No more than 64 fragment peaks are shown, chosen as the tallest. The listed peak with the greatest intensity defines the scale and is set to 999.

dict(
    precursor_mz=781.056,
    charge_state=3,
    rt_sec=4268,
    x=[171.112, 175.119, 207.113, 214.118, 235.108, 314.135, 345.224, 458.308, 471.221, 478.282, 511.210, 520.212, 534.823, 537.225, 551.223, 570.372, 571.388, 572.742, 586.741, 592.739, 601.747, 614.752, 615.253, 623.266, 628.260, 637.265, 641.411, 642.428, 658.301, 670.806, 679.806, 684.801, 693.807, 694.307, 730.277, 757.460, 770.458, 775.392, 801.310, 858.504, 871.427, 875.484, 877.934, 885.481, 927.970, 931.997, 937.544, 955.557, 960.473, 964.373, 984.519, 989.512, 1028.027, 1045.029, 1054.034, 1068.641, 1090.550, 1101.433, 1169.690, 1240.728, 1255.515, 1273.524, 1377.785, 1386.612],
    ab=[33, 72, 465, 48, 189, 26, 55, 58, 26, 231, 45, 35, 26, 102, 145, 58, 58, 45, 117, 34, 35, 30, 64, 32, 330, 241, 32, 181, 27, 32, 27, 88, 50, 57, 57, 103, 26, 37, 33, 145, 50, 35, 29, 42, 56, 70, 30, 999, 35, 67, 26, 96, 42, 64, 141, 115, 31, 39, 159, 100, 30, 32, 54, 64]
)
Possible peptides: {"AYEDGGHAYHATLPTDALLGLR": "99%"}
Monoisotopic mass: 2340.1499 Da
Share of listed intensity explained: 82%
Cleavages seen: 17 of 21
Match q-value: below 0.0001
Source protein: Aminotransferase, class V (Pden_1395, A1B1V2)
Residues: 239-260
Protein's organism: Paracoccus denitrificans
Neutral mass: 2340.146 Da
Ion assignments: 175.119 y1; 345.224 y3; 458.308 y4; 571.388 y5; 642.428 y6; 757.460 y7; 858.504 y8; 955.557 y9; 478.282 y9++; 1068.641 y10; 534.823 y10++; 1169.690 y11; 1240.728 y12; 1377.785 y13; 931.997 y18++; 989.512 y19++; 1054.034 y20++; 235.108 b2; 730.277 b7; 801.310 b8; 964.373 b9; 1101.433 b10; 551.223 b10++; 586.741 b11++; 1273.524 b12; 637.265 b12++; 1386.612 b13; 693.807 b13++; 937.544 y9-H2O; 1045.029 y20-H2O++; 1255.515 b12-H2O; 628.260 b12-H2O++; 684.801 b13-H2O++; 207.113 a2; 171.112 internal-LG; 314.135 internal-PTD; 694.307 b13++ isotope

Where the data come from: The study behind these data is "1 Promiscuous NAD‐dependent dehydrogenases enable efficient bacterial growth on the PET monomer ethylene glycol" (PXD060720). The material is from Paracoccus denitrificans SD1. The sample: material: cells. The digest was prepared with trypsin. The fragmentation method was HCD, and the measurements were made on Orbitrap Exploris 480.